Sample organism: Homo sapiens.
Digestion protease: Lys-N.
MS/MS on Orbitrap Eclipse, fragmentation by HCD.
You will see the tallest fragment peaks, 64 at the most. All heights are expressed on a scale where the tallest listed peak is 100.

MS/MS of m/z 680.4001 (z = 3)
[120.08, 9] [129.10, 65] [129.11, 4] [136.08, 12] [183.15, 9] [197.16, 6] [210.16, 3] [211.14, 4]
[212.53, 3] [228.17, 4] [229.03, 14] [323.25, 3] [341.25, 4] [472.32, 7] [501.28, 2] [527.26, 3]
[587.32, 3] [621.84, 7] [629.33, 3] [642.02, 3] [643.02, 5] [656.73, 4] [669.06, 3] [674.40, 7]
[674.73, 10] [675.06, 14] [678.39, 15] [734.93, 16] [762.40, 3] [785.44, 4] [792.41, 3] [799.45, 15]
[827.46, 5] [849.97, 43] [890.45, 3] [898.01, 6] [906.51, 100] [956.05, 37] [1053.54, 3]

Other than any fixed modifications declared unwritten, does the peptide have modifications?
No.

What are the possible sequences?
- KVLTEIIASRTPEELRAI | confident

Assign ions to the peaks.
472.32 is y4; 827.46 is y7; 621.84 is y11 2+; 678.39 is y12 2+; 734.93 is y13 2+; 799.45 is y14 2+; 849.97 is y15 2+; 906.51 is y16 2+; 956.05 is y17 2+; 228.17 is b2; 341.25 is b3; 210.16 is b2-H2O; 211.14 is b2-NH3; 323.25 is b3-H2O; 674.40 is p-H2O 3+; 674.73 is p-NH3 3+; 129.11 is immonium R; 675.06 is p-NH3 3+ M+1

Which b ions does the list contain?
b2 and b3.